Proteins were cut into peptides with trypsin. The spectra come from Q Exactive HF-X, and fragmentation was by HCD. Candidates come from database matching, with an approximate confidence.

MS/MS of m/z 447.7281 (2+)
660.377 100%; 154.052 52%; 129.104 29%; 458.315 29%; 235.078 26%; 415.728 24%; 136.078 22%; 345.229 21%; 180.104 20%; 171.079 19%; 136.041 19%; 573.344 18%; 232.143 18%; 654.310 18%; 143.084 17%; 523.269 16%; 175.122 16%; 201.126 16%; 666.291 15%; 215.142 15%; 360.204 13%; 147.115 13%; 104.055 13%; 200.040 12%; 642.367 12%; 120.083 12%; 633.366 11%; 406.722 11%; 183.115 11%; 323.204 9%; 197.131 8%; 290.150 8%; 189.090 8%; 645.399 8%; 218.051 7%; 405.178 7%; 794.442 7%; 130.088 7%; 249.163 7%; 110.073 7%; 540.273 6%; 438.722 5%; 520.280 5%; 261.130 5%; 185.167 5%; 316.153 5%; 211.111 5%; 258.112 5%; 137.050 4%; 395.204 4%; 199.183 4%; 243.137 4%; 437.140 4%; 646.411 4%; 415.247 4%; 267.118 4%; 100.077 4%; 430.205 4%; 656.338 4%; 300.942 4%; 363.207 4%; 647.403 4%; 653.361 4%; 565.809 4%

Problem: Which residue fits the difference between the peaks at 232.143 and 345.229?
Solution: Peak-to-peak difference 113.086; matches leucine or isoleucine (L/I), residue mass 113.084.

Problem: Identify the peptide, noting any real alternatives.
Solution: SM(ox)SDIIGR
Probability: 0.99

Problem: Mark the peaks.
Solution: 104.06 = immonium M; 171.08 = b2-CH4SO+; 175.12 = y1+; 232.14 = y2+; 235.08 = b2+; 258.11 = b3-CH4SO+; 316.15 = int(SDI); 345.23 = y3+; 395.20 = y7-H2O++; 415.73 = parent-CH4SO++; 437.14 = b4+; 438.72 = parent-H2O++; 458.32 = y4+; 573.34 = y5+; 642.37 = y6-H2O+; 656.34 = b7-CH4SO+; 660.38 = y6+

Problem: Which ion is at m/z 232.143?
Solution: Identity of m/z 232.143: y2+ - the last 2 residues (GR), charge 1+.

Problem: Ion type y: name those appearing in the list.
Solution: y1, y2, y3, y4, y5 and y6.

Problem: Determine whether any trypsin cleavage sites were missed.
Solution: None were missed.